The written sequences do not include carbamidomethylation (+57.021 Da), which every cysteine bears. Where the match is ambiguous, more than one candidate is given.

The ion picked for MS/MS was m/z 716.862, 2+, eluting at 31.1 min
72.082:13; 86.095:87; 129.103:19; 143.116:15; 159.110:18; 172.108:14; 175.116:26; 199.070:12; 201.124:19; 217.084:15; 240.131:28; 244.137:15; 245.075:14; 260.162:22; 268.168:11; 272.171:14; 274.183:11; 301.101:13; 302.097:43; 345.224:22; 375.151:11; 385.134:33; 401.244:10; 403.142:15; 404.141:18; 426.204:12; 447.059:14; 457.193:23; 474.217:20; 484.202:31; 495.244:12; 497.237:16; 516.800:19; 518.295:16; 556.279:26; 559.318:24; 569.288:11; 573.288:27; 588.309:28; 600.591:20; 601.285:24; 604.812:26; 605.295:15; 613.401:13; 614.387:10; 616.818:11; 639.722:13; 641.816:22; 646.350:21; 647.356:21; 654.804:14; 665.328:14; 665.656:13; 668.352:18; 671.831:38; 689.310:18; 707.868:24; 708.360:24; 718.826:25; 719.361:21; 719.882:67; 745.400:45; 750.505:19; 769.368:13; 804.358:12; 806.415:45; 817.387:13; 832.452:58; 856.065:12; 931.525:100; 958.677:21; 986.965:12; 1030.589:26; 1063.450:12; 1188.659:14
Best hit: N[Deamidated]EGTVVSVSDGIVR (0.99)
Modifications: deamidation on N1 | Molecular formula: C59H101N17O24 | Share of listed intensity explained: 39% | Backbone bonds with an ion: 9 of 13 | Species: Pseudomonas taiwanensis | Measured neutral mass: 1431.709 Da | Residues whose order the peaks leave open: N1-E2, S7-V8, D10-I12
Interpreted peaks:
175.116  y1+
274.183  y2+
559.318  y5+
646.350  y6+
832.452  y8+
931.525  y9+
1030.589  y10+
1188.659  y12+
245.075  b2+
302.097  b3+
403.142  b4+
601.285  b6+
385.134  b4-H2O+
484.202  b5-H2O+
769.368  b8-H2O+
217.084  a2+
375.151  a4+
573.288  a6+
707.868  precursor-H2O++
708.360  precursor-NH3++
72.082  imm V
86.095  imm L/I

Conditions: organism=Pseudomonas taiwanensis. The sample: strain: VLB120; material: cells. Digested with trypsin. MS/MS acquired on 6550 iFunnel Q-TOF LC/MS.